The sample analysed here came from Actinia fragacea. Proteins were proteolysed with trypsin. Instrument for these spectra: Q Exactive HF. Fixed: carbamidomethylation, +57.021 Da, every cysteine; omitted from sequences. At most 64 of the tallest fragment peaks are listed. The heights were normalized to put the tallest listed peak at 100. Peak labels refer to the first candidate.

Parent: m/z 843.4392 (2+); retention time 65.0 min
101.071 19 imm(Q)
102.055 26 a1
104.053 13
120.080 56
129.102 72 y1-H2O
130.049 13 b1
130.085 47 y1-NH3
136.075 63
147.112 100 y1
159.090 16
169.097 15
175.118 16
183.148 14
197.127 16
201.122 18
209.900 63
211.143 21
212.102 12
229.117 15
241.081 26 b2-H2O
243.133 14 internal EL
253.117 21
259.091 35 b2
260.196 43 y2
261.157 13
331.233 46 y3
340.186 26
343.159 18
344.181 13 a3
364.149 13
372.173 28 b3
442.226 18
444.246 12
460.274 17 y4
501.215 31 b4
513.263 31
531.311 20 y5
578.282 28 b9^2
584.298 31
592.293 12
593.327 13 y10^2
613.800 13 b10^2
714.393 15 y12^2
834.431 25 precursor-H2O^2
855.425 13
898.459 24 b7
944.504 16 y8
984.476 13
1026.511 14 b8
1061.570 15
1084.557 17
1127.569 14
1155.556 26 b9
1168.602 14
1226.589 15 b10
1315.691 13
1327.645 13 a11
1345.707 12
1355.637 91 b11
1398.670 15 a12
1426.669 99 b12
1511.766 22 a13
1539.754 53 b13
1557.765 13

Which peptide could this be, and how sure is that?
[Acetyl]-SELEQLRQEAEALK
Assignment confidence: confident, 99%

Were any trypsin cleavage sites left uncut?
Uncut after R7; total 1.